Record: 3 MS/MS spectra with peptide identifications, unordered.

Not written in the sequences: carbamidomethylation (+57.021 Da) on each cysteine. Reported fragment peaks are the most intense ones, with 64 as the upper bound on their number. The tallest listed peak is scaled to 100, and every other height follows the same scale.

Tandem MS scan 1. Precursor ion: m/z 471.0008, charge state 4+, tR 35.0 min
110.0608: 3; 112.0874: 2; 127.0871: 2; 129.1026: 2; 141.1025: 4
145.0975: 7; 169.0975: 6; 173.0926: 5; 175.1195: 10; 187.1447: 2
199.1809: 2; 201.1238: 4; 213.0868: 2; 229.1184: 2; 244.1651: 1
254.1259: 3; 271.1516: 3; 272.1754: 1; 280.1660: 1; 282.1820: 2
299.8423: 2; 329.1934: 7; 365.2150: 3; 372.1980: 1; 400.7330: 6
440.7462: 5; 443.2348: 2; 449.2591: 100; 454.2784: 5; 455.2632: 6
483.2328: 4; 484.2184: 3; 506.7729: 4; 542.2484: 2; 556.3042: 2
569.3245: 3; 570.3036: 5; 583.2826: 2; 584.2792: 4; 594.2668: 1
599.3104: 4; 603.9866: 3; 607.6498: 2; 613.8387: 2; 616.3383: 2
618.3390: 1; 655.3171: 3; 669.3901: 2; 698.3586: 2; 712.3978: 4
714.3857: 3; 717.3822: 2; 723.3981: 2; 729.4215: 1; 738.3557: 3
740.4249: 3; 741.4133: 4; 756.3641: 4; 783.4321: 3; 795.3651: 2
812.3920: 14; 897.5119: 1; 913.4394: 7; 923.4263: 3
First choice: ATNRPDTLDPALMRPGR, very high, 99%
Interpreted peaks: 175.1195 (y1 +R); 329.1934 (y3 +PG); 616.3383 (y5 +MR); 729.4215 (y6 +L); 365.2150 (y6^2+); 400.7330 (y7^2+ +A); 897.5119 (y8 +P); 449.2591 (y8^2+); 299.8423 (y8^3+); 506.7729 (y9^2+ +D); 613.8387 (y11^2+ +TL); 570.3036 (y15^3+); 603.9866 (y16^3+ +T); 173.0926 (b2 +AT); 443.2348 (b4 +NR); 655.3171 (b6 +PD); 756.3641 (b7 +T); 599.3104 (y5-NH3); 712.3978 (y6-NH3); 783.4321 (y7-NH3); 440.7462 (y8-NH3^2+); 738.3557 (b7-H2O); 145.0975 (a2); 141.1025 (internal PA-CO); 169.0975 (internal PA); 201.1238 (internal LD-CO); 213.0868 (internal PD); 229.1184 (internal LD); 271.1516 (internal NR); 282.1820 (internal PAL); 372.1980 (internal TNR); 483.2328 (internal NRPD); 542.2484 (internal PDTLD); 569.3245 (internal PALMR); 112.0874 (imm R-NH3)

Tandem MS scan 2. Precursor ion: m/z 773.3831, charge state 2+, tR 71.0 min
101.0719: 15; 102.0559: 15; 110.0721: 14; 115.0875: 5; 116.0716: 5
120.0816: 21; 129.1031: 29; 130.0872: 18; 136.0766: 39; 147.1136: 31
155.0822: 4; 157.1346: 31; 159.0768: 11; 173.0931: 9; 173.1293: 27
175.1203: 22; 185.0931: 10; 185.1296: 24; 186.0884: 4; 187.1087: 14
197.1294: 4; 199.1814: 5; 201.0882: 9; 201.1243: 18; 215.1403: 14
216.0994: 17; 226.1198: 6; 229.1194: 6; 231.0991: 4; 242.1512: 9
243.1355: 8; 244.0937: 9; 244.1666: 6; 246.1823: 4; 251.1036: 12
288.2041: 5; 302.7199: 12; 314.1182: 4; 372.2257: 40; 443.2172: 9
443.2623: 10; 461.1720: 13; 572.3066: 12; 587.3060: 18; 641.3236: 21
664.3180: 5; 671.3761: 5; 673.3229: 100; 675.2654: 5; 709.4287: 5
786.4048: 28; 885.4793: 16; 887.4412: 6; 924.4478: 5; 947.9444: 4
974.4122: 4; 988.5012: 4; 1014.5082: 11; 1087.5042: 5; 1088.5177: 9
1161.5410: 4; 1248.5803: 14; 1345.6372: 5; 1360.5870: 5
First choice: SLPSM[+15.9949]EVDVEAPGAK, very high, 99%
Interpreted peaks: 147.1136 (y1 +K); 372.2257 (y4 +PGA); 443.2623 (y5 +A); 572.3066 (y6 +E); 671.3761 (y7 +V); 786.4048 (y8 +D); 885.4793 (y9 +V); 1014.5082 (y10 +E); 1161.5410 (y11 +M[+15.9949]); 1248.5803 (y12 +S); 1345.6372 (y13 +P); 673.3229 (y13^2+); 201.1243 (b2 +SL); 129.1031 (y1-H2O); 130.0872 (y1-NH3); 641.3236 (y13-CH4SO^2+); 664.3180 (y13-H2O^2+); 173.1293 (a2); 226.1198 (internal APG); 443.2172 (internal EVDV); 461.1720 (internal PSM[+15.9949]E); 675.2654 (internal PSM[+15.9949]EVD); 102.0559 (imm E)

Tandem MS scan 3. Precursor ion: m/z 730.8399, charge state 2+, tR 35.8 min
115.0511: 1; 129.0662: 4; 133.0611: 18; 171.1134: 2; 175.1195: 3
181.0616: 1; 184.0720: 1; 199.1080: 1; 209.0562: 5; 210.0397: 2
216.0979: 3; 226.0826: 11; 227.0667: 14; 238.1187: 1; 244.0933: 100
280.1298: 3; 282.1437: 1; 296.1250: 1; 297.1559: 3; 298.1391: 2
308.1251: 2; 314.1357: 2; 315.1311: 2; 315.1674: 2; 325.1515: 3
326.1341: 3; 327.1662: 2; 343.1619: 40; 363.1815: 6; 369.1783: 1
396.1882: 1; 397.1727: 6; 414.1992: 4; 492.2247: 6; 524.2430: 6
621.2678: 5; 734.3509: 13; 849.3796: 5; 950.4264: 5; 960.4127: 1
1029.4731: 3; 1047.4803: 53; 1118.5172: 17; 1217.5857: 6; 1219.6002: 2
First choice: DQVAPTDIEEGMR, very high, 99%
Interpreted peaks: 175.1195 (y1 +R); 363.1815 (y3 +GM); 492.2247 (y4 +E); 621.2678 (y5 +E); 734.3509 (y6 +I); 849.3796 (y7 +D); 950.4264 (y8 +T); 1047.4803 (y9 +P); 524.2430 (y9^2+); 1118.5172 (y10 +A); 1217.5857 (y11 +V); 244.0933 (b2 +DQ); 343.1619 (b3 +V); 414.1992 (b4 +A); 1029.4731 (y9-H2O); 226.0826 (b2-H2O); 227.0667 (b2-NH3); 325.1515 (b3-H2O); 326.1341 (b3-NH3); 396.1882 (b4-H2O); 397.1727 (b4-NH3); 216.0979 (a2); 315.1674 (a3); 171.1134 (internal VA); 199.1080 (internal PT); 296.1250 (internal PTD-H2O); 314.1357 (internal PTD)

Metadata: Species sampled: Homo sapiens. Dissociation method: HCD.